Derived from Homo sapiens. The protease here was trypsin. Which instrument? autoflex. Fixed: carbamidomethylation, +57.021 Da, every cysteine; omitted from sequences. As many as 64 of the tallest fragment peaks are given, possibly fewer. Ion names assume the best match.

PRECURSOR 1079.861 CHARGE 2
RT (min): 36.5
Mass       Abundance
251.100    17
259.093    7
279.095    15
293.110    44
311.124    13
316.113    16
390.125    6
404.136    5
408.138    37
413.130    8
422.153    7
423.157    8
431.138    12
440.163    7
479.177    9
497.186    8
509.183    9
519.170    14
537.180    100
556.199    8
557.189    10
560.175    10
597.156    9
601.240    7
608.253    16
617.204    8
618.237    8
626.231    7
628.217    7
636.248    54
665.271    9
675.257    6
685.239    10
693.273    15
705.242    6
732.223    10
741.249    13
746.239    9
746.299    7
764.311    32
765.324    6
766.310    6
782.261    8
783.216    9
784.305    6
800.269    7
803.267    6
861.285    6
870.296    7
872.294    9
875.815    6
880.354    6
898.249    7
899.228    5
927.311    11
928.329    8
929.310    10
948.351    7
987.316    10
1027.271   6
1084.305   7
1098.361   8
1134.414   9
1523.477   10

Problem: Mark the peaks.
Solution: 311.124 (y2) | 440.163 (y3) | 497.186 (y4) | 626.231 (y5) | 741.249 (y6) | 870.296 (y7) | 927.311 (y8) | 1523.477 (y14) | 279.095 (b2) | 408.138 (b3) | 537.180 (b4) | 636.248 (b5) | 693.273 (b6) | 764.311 (b7) | 293.110 (y2-H2O) | 422.153 (y3-H2O) | 479.177 (y4-H2O) | 390.125 (b3-H2O) | 519.170 (b4-H2O) | 618.237 (b5-H2O) | 675.257 (b6-H2O) | 746.299 (b7-H2O) | 948.351 (b9-H3PO4) | 1134.414 (b11-H3PO4) | 251.100 (a2) | 509.183 (a4) | 608.253 (a5) | 665.271 (a6) | 259.093 (EE internal) | 316.113 (EGE internal) | 431.138 (GEDE internal)

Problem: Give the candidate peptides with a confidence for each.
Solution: DYEEVGADS(+79.97)ADGEDEGEEY (confidence 99%)

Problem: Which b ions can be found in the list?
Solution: b2, b3, b4, b5, b6 and b7.

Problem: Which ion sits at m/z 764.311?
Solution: The signal at m/z 764.311 is annotated b7: the first 7 residues (DYEEVGA), charge 1+.

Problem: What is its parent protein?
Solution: Tubulin alpha-1C chain (TUBA1C, Q9BQE3), residues 431 to 449.